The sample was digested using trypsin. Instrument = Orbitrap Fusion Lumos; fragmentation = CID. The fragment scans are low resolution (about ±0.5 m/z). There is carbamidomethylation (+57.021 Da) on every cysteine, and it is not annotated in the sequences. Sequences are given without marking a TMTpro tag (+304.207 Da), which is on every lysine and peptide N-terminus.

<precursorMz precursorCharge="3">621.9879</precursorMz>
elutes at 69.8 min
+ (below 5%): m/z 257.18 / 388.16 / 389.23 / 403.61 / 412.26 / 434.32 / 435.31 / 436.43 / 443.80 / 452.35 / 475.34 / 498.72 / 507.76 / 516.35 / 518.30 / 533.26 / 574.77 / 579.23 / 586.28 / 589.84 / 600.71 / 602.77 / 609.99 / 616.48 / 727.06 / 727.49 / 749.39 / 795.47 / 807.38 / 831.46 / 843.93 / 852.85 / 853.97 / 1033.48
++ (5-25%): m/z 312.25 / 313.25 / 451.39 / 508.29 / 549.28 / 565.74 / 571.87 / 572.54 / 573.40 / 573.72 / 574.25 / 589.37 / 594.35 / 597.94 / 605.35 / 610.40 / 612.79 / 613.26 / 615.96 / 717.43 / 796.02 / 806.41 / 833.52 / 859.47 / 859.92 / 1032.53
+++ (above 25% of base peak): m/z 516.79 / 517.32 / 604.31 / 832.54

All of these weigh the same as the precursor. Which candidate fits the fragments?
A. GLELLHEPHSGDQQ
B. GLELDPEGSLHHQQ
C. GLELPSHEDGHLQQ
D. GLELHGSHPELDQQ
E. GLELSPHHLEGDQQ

B; GLELDPEGSLHHQQ. Ion matches (b and y): 8 for A, 15 for B, 7 for C, 7 for D and 6 for E.

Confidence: 0.99
Peak annotations:
  516.79 y9^2
  832.54 b5
  604.31 b3
  833.52 b5 M+1
  1032.53 y9
  605.35 b3 M+1
  806.41 y7
  859.47 b13^2
  549.28 y4
  717.43 b4
  574.25 y10^2
  795.47 b12^2
  475.34 b2
  1033.48 y9 M+1
  412.26 y3
  257.18 y2-H2O
  807.38 y7 M+1
  749.39 y6